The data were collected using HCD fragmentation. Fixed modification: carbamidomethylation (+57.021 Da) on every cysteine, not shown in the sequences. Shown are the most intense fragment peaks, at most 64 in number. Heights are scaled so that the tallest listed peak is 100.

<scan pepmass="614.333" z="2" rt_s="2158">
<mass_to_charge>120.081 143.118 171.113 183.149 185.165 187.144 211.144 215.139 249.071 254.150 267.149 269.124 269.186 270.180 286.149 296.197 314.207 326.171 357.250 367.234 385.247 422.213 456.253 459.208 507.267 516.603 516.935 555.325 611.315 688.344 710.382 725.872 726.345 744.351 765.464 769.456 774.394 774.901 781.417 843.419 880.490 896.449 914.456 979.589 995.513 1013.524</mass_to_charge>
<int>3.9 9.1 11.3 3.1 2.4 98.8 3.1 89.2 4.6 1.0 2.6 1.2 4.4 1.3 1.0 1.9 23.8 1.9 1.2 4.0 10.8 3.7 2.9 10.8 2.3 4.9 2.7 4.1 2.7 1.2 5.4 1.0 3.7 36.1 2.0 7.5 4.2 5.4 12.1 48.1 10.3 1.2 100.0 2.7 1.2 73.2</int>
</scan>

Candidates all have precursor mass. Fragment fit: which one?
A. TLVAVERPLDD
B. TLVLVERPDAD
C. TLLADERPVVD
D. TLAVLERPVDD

Answer: A

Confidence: 99%
Fragment matches: {"143.118": "internal-VA-CO", "171.113": "internal-VA", "183.149": "internal-PL-CO", "187.144": "a2", "211.144": "internal-PL", "215.139": "b2", "249.071": "y2", "270.180": "internal-VAV", "286.149": "internal-ER", "296.197": "b3-H2O", "314.207": "b3", "326.171": "internal-PLD", "357.250": "a4", "367.234": "b4-H2O", "385.247": "b4", "422.213": "y7^2", "456.253": "internal-AVER", "459.208": "y4", "507.267": "y9^2", "726.345": "y6-H2O", "744.351": "y6", "769.456": "b7", "843.419": "y7", "896.449": "y8-H2O", "914.456": "y8", "979.589": "b9", "995.513": "y9-H2O", "1013.524": "y9"}